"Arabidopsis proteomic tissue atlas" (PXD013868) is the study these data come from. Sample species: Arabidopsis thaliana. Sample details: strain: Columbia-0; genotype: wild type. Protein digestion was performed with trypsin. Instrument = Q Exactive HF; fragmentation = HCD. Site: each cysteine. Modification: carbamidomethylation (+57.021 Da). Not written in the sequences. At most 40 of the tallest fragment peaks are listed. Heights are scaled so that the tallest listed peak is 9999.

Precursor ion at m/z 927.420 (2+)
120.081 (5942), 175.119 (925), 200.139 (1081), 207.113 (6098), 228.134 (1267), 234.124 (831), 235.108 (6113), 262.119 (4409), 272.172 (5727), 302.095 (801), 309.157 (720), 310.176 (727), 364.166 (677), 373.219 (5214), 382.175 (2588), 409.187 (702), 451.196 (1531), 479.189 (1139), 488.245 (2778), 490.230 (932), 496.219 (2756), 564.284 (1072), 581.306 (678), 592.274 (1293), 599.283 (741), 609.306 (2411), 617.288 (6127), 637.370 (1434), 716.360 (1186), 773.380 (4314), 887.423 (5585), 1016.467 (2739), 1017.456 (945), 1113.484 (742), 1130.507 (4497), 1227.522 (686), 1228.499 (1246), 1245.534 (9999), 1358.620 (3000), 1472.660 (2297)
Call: SFFNLDNENGVEDTPR (confidence 0.99)
Mods: none | Formula: C79H116N22O30 | Monoisotopic mass: 1852.8228 Da | Cleavages seen: 14 of 15 | Precursor neutral mass: 1852.825 Da | Stretches of unproven order: S1-F2
What each peak is:
120.081 (5942) <imm. F>, 175.119 (925) <y1>, 200.139 (1081) <int NL-CO>, 207.113 (6098) <a2>, 228.134 (1267) <int NL>, 234.124 (831) <int FN-CO>, 235.108 (6113) <b2>, 262.119 (4409) <int FN>, 272.172 (5727) <y2>, 302.095 (801) <unknown>, 309.157 (720) <unknown>, 310.176 (727) <unknown>, 364.166 (677) <b3-H2O>, 373.219 (5214) <y3>, 382.175 (2588) <b3>, 409.187 (702) <int FFN>, 451.196 (1531) <unknown>, 479.189 (1139) <b4-NH3>, 488.245 (2778) <y4>, 490.230 (932) <int FNLD>, 496.219 (2756) <b4>, 564.284 (1072) <unknown>, 581.306 (678) <a5>, 592.274 (1293) <b5-NH3>, 599.283 (741) <y5-H2O>, 609.306 (2411) <b5>, 617.288 (6127) <y5>, 637.370 (1434) <unknown>, 716.360 (1186) <y6>, 773.380 (4314) <y7>, 887.423 (5585) <y8>, 1016.467 (2739) <y9>, 1017.456 (945) <unknown>, 1113.484 (742) <y10-NH3>, 1130.507 (4497) <y10>, 1227.522 (686) <y11-H2O>, 1228.499 (1246) <y11-NH3>, 1245.534 (9999) <y11>, 1358.620 (3000) <y12>, 1472.660 (2297) <y13>